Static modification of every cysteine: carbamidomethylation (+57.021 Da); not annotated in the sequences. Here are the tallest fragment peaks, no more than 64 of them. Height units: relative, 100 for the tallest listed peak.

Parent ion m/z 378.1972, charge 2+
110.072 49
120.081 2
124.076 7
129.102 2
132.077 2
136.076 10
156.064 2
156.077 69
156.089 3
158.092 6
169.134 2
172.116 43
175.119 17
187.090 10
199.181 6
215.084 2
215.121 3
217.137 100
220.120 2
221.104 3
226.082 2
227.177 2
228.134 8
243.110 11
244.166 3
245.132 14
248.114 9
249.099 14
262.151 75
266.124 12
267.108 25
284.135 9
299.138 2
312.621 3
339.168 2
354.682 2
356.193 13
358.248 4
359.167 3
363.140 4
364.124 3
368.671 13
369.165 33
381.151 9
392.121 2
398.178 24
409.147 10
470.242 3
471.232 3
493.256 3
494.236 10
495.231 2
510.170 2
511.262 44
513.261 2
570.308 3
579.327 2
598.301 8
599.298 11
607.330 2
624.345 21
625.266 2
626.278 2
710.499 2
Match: MLINQH
Assignment confidence: 50%
Other possibilities: MLLNQH, 50%
These differ only by I and L, which have the same mass.
Identified fragments for the leading candidate:
imm H: 110.072
y1: 156.077
internal-LI-CO: 199.181
a2: 217.137
internal-LI: 227.177
internal-IN: 228.134
internal-NQ: 243.110
b2: 245.132
y2-H2O: 266.124
y2-NH3: 267.108
y2: 284.135
internal-INQ: 356.193
y3-NH3: 381.151
y3: 398.178
y4-NH3: 494.236
y4: 511.262
y5: 624.345

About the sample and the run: This sample is of Homo sapiens origin. Precursors were fragmented using HCD.